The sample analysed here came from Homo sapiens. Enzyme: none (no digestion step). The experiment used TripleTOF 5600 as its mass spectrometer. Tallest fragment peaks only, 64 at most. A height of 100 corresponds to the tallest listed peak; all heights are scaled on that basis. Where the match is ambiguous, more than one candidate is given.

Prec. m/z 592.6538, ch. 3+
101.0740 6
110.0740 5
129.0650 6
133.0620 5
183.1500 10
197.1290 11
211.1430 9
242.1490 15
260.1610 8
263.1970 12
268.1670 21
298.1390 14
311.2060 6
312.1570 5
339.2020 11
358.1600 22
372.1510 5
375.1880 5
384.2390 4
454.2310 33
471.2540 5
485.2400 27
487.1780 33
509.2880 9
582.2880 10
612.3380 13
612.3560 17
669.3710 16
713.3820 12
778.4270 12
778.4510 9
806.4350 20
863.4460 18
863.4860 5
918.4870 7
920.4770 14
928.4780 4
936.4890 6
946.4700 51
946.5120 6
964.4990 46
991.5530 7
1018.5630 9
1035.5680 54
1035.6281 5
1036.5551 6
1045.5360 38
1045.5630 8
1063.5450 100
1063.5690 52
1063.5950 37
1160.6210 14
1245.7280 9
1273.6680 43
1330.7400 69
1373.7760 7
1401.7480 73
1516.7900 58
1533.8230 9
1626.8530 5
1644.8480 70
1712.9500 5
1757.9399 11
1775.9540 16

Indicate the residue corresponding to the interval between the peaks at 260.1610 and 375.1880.
Spacing 115.0270 -> aspartate (D), residue mass 115.0269.

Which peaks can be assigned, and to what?
imm. H 110.0740, GA internal 129.0650, PL-CO internal 183.1500, VP internal 197.1290, PL internal 211.1430, y2-H2O 242.1490, y2 260.1610, PLG internal 268.1670, PLGA internal 339.2020, y3-NH3 358.1600, GADQ internal 372.1510, y3 375.1880, b3 384.2390, PLGAD internal 454.2310, y5-H2O 485.2400, PLGADQ internal 582.2880, b5 612.3380, b6 669.3710, y7 713.3820, b7 806.4350, b8 863.4460, b9 964.4990, a10 1035.5680, b10-H2O 1045.5630, b10 1063.5690, b11 1160.6210, b13 1330.7400, a14 1373.7760, b14 1401.7480, b15 1516.7900, b16-H2O 1626.8530, b16 1644.8480, parent 1775.9540

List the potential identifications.
* NIRLDGHGTVPLGADQI (0.99)